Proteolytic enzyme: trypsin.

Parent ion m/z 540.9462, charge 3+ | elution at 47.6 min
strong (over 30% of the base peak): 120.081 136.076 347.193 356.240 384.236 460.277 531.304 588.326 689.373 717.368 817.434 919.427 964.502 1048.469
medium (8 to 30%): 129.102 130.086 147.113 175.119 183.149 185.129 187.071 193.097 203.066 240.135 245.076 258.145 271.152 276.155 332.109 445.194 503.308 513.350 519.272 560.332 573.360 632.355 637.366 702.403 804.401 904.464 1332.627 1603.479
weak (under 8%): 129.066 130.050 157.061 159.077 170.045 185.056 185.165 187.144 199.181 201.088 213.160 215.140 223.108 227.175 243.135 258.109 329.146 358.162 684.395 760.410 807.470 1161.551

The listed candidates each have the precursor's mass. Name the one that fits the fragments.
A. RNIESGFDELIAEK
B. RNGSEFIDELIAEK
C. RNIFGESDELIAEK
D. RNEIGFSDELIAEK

Choice C (RNIFGESDELIAEK). Matching the b and y ions to the spectrum gives 14 for A, 12 for B, 17 for C and 14 for D.

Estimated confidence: 99%
Explained peaks: 120.081 [imm F], 817.434 [y7], 384.236 [b3], 588.326 [b5], 347.193 [y3], 717.368 [b6], 531.304 [b4], 460.277 [y4], 1048.469 [b9], 356.240 [a3], 919.427 [b8], 689.373 [a6], 147.113 [y1], 129.102 [y1-H2O], 573.360 [y5], 503.308 [a4], 904.464 [y8], 702.403 [y6], 258.145 [y2-H2O], 130.086 [y1-NH3], 271.152 [b2], 187.071 [int(GE)], 276.155 [y2], 560.332 [a5], 332.109 [int(ESD)], 245.076 [int(DE)], 203.066 [int(SD)], 445.194 [int(SDEL)], 185.129 [int(IA)], 804.401 [b7], 684.395 [y6-H2O], 358.162 [int(DEL)], 243.135 [int(EL)], 199.181 [int(LI-CO)], 159.077 [int(GE-CO)], 215.140 [int(EL-CO)], 201.088 [int(AE)], 1161.551 [b10], 185.056 [int(SD-H2O)], 227.175 [int(LI)]
Further peaks fit a co-eluting peptide: AGYSPLHTAC[Carbamidomethyl]HFGQINMVR (4+, m/z 540.51): 129.066 [b2], 175.119 [y1], 519.272 [y4], 632.355 [y5], 760.410 [y6], 964.502 [y8], 1332.627 [y11]